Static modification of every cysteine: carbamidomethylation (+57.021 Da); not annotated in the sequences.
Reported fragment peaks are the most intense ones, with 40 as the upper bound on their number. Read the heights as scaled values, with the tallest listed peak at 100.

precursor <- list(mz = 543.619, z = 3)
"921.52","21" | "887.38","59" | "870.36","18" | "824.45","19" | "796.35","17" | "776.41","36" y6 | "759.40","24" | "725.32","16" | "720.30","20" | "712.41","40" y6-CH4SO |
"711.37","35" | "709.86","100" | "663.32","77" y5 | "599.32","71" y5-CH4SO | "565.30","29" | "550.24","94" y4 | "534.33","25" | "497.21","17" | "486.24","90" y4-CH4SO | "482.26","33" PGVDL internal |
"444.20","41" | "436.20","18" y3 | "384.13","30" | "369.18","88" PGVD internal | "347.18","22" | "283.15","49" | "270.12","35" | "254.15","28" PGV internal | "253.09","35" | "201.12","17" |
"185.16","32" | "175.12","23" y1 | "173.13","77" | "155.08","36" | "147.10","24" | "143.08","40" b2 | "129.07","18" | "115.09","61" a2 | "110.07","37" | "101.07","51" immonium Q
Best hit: AAPGVDLTQLLNNM[+15.9949]R - 90%
Modifications: oxidation on M14 | Calculated monoisotopic mass: 1627.8352 Da | Share of listed intensity explained: 47% | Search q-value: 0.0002 | Protein: Keratin, type I cytoskeletal 10 (KRT10, P13645) | Protein positions: 308-322 | Species: Homo sapiens | Observed mass: 1627.835 Da

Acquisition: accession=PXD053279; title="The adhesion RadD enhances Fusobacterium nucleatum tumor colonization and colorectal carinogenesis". Sample species: Homo sapiens. The sample: strain: HCT116 (prey membrane proteins); material: streptavidin pull-down eluate; genotype: radD deletion F. nucleatum bait; treatment: bait: biotinylated F. nucleatum membrane proteins. Protein digestion was performed with trypsin. Fragment spectra were generated by HCD and measured on Q Exactive HF.